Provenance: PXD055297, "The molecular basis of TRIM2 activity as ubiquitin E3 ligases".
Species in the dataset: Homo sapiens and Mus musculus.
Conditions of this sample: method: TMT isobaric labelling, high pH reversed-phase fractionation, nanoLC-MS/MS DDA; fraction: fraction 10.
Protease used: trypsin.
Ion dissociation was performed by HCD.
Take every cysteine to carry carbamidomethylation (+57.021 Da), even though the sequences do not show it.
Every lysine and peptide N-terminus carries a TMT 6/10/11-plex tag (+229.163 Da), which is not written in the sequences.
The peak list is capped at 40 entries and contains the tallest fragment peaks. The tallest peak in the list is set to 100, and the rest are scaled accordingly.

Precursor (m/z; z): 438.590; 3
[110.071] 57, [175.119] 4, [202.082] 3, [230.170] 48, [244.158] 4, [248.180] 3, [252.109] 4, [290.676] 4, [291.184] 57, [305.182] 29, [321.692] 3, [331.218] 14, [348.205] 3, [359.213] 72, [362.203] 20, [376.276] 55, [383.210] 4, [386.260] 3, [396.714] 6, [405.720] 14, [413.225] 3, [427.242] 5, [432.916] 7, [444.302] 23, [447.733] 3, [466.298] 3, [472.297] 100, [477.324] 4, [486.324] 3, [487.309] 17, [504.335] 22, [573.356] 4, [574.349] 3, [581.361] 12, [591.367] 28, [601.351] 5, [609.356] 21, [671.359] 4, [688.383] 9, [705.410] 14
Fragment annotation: 472.297 b2 | 359.213 b1 | 110.071 immonium H | 376.276 y1 | 230.170 cleaved tag | 305.182 b3(2+) | 591.367 y3 | 444.302 a2 | 504.335 y2 | 609.356 b3 | 362.203 b4(2+) | 487.309 y2-NH3 | 405.720 b5(2+) | 705.410 y4 | 331.218 a1 | 581.361 a3 | 688.383 y4-NH3 | 432.916 precursor-NH3(3+) | 396.714 b5-H2O(2+) | 252.109 internal-HN | 573.356 y3-H2O | 244.158 y2-NH3(2+) | 202.082 internal-NS | 413.225 y5-NH3(2+) | 486.324 y2-H2O
Putative peptide: ELHNSQK, 99%
Formula: C51[13C]8H98N14[15N]2O17; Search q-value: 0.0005; Observed mass: 1312.748 Da